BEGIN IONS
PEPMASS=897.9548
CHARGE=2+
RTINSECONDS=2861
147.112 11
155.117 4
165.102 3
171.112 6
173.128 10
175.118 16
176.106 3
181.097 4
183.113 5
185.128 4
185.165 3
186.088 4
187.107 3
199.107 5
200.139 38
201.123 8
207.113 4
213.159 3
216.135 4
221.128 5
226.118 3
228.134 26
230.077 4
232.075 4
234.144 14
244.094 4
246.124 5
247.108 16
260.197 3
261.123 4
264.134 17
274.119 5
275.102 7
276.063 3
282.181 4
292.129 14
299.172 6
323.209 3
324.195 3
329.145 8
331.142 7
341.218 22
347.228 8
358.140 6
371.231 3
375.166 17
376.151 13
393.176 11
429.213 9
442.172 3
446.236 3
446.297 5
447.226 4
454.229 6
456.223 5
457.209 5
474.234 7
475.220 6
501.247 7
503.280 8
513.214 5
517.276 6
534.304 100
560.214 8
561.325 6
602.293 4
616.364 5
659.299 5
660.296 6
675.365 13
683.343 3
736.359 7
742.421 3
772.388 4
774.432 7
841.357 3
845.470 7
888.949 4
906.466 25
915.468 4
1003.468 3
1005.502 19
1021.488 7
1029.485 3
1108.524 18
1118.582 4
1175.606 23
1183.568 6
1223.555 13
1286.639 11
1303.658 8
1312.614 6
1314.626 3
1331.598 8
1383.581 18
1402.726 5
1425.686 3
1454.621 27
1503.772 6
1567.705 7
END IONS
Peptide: QYTVQGIC(+57.02)AVNDVISK
Probability correct: 0.99
Other candidates: n/a
Modified residues: carbamidomethylation on C8 | Molecular formula: C77H127N21O26S | Calculated monoisotopic mass: 1793.8982 Da | Precursor error: -1.7 ppm | Bond coverage: 14 of 15 | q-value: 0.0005 | Neutral mass: 1793.895 Da | Residues whose order the peaks leave open: Q1-Y2
Ion assignments: 1175.606 -> y11, 1005.502 -> y9, 264.134 -> a2, 375.166 -> b3-H2O, 234.144 -> y2, 292.129 -> b2, 675.365 -> y6, 376.151 -> b3-NH3, 1286.639 -> y12-NH3, 147.112 -> y1, 393.176 -> b3, 347.228 -> y3, 329.145 -> int. VND, 1331.598 -> b12-H2O, 1303.658 -> y12, 331.142 -> int. GIC(+57.02), 1021.488 -> b9, 275.102 -> b2-NH3, 845.470 -> y8, 774.432 -> y7, 474.234 -> b4-H2O, 1503.772 -> y14, 660.296 -> b6-NH3, 561.325 -> y5, 299.172 -> int. QGI, 475.220 -> b4-NH3, 1402.726 -> y13, 446.297 -> y4, 274.119 -> b2-H2O, 888.949 -> precursor-H2O²⁺, 216.135 -> y2-H2O, 602.293 -> b5-H2O, 772.388 -> b7-H2O, 1118.582 -> y10, 1003.468 -> b9-H2O

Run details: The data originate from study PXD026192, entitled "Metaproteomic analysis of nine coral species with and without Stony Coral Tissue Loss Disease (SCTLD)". Enzyme used for proteolysis: trypsin. The experiment used Orbitrap Fusion Lumos as its mass spectrometer.